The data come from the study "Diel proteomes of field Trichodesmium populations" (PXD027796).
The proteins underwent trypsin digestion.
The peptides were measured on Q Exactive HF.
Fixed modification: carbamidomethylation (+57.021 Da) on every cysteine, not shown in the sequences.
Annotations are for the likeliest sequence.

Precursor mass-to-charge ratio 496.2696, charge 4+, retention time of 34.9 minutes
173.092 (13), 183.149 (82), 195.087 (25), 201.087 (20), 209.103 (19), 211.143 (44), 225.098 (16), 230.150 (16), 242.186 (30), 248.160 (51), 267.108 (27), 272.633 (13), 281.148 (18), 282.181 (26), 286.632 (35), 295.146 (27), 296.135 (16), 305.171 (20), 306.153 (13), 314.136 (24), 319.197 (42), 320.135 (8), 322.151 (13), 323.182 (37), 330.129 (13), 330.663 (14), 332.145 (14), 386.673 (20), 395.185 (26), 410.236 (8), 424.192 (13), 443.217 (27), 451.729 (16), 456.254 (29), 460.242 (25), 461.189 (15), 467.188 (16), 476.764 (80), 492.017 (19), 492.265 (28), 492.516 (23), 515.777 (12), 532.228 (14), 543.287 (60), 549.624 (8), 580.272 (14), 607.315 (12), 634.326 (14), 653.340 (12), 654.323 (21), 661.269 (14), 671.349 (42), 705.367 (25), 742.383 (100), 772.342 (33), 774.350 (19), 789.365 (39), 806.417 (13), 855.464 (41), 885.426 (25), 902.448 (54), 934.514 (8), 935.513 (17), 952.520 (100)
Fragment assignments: 173.092: int(AT), 183.149: int(PL-CO), 195.087: int(GH), 201.087: int(EA), 209.103: int(HA), 211.143: int(PL), 225.098: int(SH), 230.150: y2-H2O+, 242.186: int(LK), 248.160: y2+, 267.108: int(HE), 282.181: int(PLA), 286.632: b5-NH3++, 295.146: b5++, 296.135: int(SHA), 305.171: b3-H2O+, 306.153: b3-NH3+, 319.197: y3+, 322.151: b6-NH3++, 323.182: b3+, 330.129: int(EAE), 330.663: b6++, 332.145: int(GHH), 386.673: b7-NH3++, 395.185: b7++, 410.236: int(PLAQ), 424.192: int(AQSH), 443.217: b4-NH3+, 451.729: b8++, 456.254: y4+, 460.242: b4+, 461.189: int(GHHE), 467.188: int(HEAE), 476.764: y9++, 492.017: prec-NH3++++, 492.265: prec-NH3++++ M+1, 492.516: prec-NH3++++ M+2, 515.777: b9++, 543.287: y5+, 634.326: int(PLAQSH), 653.340: y6-H2O+, 654.323: y6-NH3+, 671.349: y6+, 742.383: y7+, 772.342: b7-NH3+, 789.365: b7+, 855.464: y8+, 885.426: b8-NH3+, 902.448: b8+, 934.514: y9-H2O+, 952.520: y9+
ID: KGHHEAELKPLAQSHATK, 90% or KGHHEAEIKPLAQSHATK, 10%
Formula: C86H140N28O26 | Error: -0.0 ppm | Order not shown by the fragments: K1-H3, T17-K18